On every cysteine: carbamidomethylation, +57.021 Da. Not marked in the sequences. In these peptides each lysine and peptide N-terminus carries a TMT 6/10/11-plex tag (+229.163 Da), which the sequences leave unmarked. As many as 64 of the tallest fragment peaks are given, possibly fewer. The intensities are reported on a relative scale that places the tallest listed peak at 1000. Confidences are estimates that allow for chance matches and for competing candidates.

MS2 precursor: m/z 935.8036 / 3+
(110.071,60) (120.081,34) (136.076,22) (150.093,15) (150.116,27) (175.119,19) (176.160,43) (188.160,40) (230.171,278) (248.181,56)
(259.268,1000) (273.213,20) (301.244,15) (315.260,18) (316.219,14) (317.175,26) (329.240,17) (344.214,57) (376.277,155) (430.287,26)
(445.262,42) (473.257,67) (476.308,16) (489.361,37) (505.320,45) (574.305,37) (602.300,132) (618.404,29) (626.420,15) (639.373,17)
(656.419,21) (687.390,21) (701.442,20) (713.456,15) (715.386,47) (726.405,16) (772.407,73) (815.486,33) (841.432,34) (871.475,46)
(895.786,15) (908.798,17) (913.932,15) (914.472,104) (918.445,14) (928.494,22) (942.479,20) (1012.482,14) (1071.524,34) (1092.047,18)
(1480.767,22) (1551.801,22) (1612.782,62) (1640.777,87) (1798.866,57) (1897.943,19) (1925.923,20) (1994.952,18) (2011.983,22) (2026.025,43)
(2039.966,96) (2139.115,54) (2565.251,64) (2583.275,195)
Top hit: VFYSDTEM[Oxidation]AVTVM[Oxidation]EDLSHLK
Confidence: very likely
Lower-ranked matches: none close
Mods: oxidation on M8 and oxidation on M13; Molecular formula: C118[13C]8H199N25[15N]2O40S2; Precursor mass error: -4.6 ppm; Matched intensity: 24%; Backbone bonds with an ion: 11 of 19; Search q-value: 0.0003; Species: Bacillus subtilis; Order not shown by the fragments: M8-L16
Matched peaks:
(110.071,60) [H immonium] (120.081,34) [F immonium] (136.076,22) [Y immonium] (150.093,15) [unassigned] (150.116,27) [unassigned] (175.119,19) [unassigned] (176.160,43) [unassigned] (188.160,40) [unassigned] (230.171,278) [cleaved tag] (248.181,56) [unassigned]
(259.268,1000) [unassigned] (273.213,20) [unassigned] (301.244,15) [a1] (315.260,18) [unassigned] (316.219,14) [unassigned] (317.175,26) [unassigned] (329.240,17) [b1] (344.214,57) [unassigned] (376.277,155) [y1] (430.287,26) [unassigned]
(445.262,42) [unassigned] (473.257,67) [unassigned] (476.308,16) [b2] (489.361,37) [y2] (505.320,45) [unassigned] (574.305,37) [unassigned] (602.300,132) [unassigned] (618.404,29) [unassigned] (626.420,15) [y3] (639.373,17) [b3]
(656.419,21) [unassigned] (687.390,21) [unassigned] (701.442,20) [unassigned] (713.456,15) [y4] (715.386,47) [unassigned] (726.405,16) [b4] (772.407,73) [unassigned] (815.486,33) [unassigned] (841.432,34) [b5] (871.475,46) [unassigned]
(895.786,15) [unassigned] (908.798,17) [unassigned] (913.932,15) [unassigned] (914.472,104) [p-CH4SO(3+)] (918.445,14) [unassigned] (928.494,22) [unassigned] (942.479,20) [b6] (1012.482,14) [unassigned] (1071.524,34) [b7] (1092.047,18) [unassigned]
(1480.767,22) [unassigned] (1551.801,22) [unassigned] (1612.782,62) [unassigned] (1640.777,87) [unassigned] (1798.866,57) [unassigned] (1897.943,19) [unassigned] (1925.923,20) [unassigned] (1994.952,18) [unassigned] (2011.983,22) [unassigned] (2026.025,43) [unassigned]
(2039.966,96) [unassigned] (2139.115,54) [unassigned] (2565.251,64) [unassigned] (2583.275,195) [unassigned]

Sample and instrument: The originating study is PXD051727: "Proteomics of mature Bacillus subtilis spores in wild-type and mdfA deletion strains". The specimen is from Bacillus subtilis PY79. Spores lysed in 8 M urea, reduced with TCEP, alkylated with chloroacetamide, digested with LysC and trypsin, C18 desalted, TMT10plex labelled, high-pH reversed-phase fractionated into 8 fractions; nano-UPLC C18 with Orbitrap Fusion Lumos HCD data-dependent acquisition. Sample conditions: strain: PY79; material: mature spores; extract: high pH reversed-phase peptide fraction; fraction: 4. The digesting enzyme was trypsin.